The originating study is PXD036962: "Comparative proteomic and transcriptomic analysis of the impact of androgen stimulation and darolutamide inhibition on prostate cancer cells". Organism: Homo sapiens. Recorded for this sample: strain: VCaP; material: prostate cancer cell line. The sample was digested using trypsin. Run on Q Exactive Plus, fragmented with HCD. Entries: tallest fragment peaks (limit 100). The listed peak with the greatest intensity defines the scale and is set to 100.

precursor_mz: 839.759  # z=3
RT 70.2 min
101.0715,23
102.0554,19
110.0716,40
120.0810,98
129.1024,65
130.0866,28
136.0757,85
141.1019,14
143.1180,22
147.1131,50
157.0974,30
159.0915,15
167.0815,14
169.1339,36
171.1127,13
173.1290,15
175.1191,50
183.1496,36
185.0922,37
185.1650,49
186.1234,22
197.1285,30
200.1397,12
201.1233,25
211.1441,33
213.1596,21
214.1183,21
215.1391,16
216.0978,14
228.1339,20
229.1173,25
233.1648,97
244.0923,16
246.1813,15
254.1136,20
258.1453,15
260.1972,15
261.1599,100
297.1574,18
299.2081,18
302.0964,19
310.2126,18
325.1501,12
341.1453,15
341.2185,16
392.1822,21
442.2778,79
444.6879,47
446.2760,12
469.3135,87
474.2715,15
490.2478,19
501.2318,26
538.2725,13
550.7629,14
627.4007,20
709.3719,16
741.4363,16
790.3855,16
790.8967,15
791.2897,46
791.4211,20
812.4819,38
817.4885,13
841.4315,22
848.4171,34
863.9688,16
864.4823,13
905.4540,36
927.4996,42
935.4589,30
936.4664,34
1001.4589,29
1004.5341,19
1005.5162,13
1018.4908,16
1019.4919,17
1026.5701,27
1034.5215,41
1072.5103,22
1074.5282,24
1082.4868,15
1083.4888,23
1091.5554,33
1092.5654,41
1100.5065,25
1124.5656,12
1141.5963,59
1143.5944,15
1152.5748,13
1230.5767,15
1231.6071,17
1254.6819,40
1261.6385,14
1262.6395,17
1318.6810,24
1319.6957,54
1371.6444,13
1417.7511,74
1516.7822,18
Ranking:
* PSSSSSSGNPLVYLDVDANGKPLGR (confidence 99%)
Modifications: none
Molecular formula: C107H173N31O39
Monoisotopic mass: 2516.2507 Da
Backbone bonds with an ion: 13 of 24
Protein: Peptidyl-prolyl cis-trans isomerase F, mitochondrial (PPIF, P30405)
Cleavage: one end was not made by the enzyme
Interpreted peaks: 175.1191 [y1] | 442.2778 [y4] | 627.4007 [y6] | 741.4363 [y7] | 812.4819 [y8] | 927.4996 [y9] | 1026.5701 [y10] | 1141.5963 [y11] | 1254.6819 [y12] | 1417.7511 [y13] | 709.3719 [y13++] | 1516.7822 [y14] | 863.9688 [y16++] | 185.0922 [b2] | 1001.4589 [b11] | 1100.5065 [b12] | 1124.5656 [y11-NH3] | 167.0815 [b2-H2O] | 254.1136 [b3-H2O] | 341.1453 [b4-H2O] | 1083.4888 [b12-NH3] | 157.0974 [a2] | 310.2126 [internal PLV] | 392.1822 [internal YLD] | 136.0757 [immonium Y]